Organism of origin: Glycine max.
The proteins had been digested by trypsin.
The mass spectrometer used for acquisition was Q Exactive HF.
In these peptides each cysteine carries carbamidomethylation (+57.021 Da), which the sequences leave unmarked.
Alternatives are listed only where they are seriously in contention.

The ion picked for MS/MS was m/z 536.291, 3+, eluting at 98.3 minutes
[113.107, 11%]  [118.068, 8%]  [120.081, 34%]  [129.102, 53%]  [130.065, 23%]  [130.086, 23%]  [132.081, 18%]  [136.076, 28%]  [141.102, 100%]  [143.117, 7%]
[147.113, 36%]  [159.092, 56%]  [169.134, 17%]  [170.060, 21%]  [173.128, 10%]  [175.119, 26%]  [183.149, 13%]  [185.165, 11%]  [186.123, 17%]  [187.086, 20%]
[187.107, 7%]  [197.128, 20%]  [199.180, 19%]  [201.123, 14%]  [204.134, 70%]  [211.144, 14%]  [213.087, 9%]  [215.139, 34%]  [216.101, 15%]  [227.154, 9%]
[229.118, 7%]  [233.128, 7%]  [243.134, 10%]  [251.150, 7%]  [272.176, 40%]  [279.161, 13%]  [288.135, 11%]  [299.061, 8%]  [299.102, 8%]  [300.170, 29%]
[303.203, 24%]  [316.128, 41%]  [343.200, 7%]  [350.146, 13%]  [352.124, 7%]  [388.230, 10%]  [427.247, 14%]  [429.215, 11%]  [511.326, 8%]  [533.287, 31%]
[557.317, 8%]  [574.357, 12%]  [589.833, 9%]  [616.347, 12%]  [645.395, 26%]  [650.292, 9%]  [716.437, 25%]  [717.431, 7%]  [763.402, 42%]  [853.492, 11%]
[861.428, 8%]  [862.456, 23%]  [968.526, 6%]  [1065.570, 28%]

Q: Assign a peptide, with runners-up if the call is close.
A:
1. IWELPDHAATGLVGK (confidence 99%)

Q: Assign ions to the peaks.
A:
y1-H2O 129.102
y1-NH3 130.086
y1 147.113
immonium W 159.092
y2-H2O 186.123
y2-NH3 187.107
y2 204.134
a2 272.176
b2 300.170
y3 303.203
internal-ATGL 343.200
internal-PDH 350.146
y9^2+ 427.247
b3 429.215
y11^2+ 533.287
y6 574.357
y12^2+ 589.833
y7 645.395
y8 716.437
y9 853.492
y10 968.526
y11 1065.570